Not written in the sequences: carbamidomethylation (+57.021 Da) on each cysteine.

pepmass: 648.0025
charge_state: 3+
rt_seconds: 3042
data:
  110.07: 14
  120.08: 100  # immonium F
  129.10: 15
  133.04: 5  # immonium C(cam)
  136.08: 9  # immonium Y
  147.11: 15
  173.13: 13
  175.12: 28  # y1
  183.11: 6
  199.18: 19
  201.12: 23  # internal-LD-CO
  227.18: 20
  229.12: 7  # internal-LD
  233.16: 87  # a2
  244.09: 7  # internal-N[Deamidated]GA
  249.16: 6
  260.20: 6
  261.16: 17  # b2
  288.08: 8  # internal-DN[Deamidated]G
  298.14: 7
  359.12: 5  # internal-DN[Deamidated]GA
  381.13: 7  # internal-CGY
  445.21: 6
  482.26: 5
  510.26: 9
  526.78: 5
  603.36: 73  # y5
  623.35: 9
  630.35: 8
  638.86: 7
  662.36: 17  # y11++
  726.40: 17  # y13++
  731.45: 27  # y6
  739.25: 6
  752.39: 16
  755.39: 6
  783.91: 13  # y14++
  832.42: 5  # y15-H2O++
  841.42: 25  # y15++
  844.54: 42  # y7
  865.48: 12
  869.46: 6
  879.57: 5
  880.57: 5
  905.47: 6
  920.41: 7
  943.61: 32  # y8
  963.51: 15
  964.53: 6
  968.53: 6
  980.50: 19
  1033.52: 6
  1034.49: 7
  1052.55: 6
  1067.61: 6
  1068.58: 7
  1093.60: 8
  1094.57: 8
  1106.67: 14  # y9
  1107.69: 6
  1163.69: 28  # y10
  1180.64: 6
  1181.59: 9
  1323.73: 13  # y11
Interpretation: FLDN[Deamidated]GACGYVLKPAFLR
Estimated confidence: firm, 99%
Modifications: deamidation on N4; Molecular formula: C90H136N22O24S; Monoisotopic mass: 1940.9819 Da; Mass error: +2.0 ppm; Intensity explained: 63%; Bonds covered: 11 of 16; From protein: 1-phosphatidylinositol 4,5-bisphosphate phosphodiesterase delta-1 (PLCD1, P10895); Protein positions: 593-609; Species: Bos taurus

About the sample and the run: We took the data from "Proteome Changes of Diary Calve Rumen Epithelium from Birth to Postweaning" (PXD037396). The sample material stems from Bos taurus. The sample: strain: Holstein; material: rumen epithelium. Digested with trypsin. The fragmentation method was HCD, and the measurements were made on Q Exactive HF.